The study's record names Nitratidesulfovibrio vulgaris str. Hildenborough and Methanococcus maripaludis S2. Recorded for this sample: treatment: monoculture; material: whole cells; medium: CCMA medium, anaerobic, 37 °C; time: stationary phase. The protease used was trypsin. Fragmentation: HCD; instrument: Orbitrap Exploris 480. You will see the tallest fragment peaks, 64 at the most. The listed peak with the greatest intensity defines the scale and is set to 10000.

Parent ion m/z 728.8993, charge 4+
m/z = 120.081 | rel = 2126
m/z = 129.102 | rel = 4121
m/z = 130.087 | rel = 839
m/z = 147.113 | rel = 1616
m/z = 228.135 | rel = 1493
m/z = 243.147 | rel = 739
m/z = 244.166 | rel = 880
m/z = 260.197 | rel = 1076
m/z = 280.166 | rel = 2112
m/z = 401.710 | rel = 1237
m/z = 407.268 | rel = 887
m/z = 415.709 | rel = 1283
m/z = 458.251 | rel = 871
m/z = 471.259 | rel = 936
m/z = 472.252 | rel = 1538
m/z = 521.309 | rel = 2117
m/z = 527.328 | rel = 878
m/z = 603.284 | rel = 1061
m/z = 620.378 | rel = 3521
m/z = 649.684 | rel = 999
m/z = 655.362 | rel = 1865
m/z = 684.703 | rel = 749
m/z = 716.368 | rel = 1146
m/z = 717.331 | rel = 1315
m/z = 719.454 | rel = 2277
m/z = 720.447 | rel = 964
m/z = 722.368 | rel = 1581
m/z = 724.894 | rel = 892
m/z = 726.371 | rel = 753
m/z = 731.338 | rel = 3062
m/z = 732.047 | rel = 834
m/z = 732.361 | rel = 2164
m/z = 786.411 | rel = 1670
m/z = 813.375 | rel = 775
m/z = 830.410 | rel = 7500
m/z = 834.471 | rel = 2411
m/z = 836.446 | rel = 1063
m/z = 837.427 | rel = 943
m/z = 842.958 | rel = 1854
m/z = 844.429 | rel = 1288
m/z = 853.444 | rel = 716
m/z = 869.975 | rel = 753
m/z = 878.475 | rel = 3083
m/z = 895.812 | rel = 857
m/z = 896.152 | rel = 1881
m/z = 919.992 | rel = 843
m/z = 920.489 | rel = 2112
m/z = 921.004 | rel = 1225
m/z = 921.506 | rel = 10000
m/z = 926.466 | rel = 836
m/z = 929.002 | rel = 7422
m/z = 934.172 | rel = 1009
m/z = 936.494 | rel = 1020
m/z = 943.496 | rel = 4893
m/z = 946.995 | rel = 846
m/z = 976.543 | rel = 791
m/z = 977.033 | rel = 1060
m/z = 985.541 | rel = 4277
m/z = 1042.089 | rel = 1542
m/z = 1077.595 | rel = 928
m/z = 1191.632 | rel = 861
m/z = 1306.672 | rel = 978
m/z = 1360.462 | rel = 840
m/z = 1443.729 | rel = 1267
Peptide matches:
- INKDMEVLLTAIKHDNGVSDVVNFIK - near certain, 99%
Mods: none
Elemental formula: C129H214N34O40S
Calculated mass: 2911.5477 Da
Error: +7.0 ppm
Intensity explained: 77%
Cleavages seen: 22 of 25
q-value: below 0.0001
From protein: ATP/GTP-binding site motif A (P-loop):HypB/UreG, nucleotide-binding:Hydrogenase accessory protein HypB (MMP1520, Q6LX33)
Protein's organism: Methanococcus maripaludis
Measured neutral mass: 2911.568 Da
Residues the ladder does not order: I1-N2, K3-D4, M5-E6
Annotation:
* 120.081 = immonium F
* 129.102 = y1-H2O
* 130.087 = y1-NH3
* 147.113 = y1
* 228.135 = b2
* 243.147 = int. NK
* 260.197 = y2
* 407.268 = y3
* 415.709 = b7²⁺
* 471.259 = b4
* 472.252 = b8²⁺
* 521.309 = y4
* 620.378 = y5
* 719.454 = y6
* 722.368 = y13²⁺
* 731.338 = b6
* 732.047 = b20³⁺
* 786.411 = y14²⁺
* 813.375 = b7-NH3
* 830.410 = b7
* 834.471 = y7
* 842.958 = y15²⁺
* 869.975 = y16-NH3²⁺
* 878.475 = y16²⁺
* 895.812 = y24³⁺
* 896.152 = y24³⁺ 13C
* 919.992 = y17-H2O²⁺
* 920.489 = y17-NH3²⁺
* 921.506 = y8
* 926.466 = b8-NH3
* 929.002 = y17²⁺
* 943.496 = b8
* 946.995 = b17²⁺
* 976.543 = y18-H2O²⁺
* 977.033 = y18-NH3²⁺
* 985.541 = y18²⁺
* 1042.089 = y19²⁺
* 1077.595 = y10
* 1191.632 = y11
* 1306.672 = y12
* 1443.729 = y13